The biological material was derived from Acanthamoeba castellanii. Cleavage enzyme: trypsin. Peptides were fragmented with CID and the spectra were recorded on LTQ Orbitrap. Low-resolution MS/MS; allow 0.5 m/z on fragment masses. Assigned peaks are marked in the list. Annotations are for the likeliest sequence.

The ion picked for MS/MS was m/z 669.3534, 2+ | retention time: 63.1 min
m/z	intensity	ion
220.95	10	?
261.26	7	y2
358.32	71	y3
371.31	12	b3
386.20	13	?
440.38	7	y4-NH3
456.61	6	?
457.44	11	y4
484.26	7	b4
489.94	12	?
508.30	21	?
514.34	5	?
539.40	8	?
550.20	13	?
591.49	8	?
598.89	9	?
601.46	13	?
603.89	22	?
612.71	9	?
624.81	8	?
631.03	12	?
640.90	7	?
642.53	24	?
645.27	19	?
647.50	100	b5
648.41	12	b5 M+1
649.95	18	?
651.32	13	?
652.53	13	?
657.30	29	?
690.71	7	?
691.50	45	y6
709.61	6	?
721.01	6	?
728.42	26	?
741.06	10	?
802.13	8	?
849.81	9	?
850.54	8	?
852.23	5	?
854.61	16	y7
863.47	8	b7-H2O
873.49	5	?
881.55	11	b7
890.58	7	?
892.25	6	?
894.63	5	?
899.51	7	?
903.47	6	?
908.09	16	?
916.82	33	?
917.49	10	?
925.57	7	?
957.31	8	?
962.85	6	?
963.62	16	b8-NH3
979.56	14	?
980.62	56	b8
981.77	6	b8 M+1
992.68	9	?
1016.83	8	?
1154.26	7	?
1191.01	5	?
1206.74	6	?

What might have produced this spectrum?
1) LEQLYSFVPEL	confident

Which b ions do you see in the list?
b3, b4, b5, b7 and b8.

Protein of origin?
Uncharacterized protein (ACA1_062680, L8GWC9), residues 209 to 219.

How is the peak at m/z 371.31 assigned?
The signal at m/z 371.31 is annotated b3: the first 3 residues (LEQ), charge 1+.

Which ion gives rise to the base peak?
The peak at m/z 647.50 is assigned to b5, which represents the first 5 residues (LEQLY), charge 1+.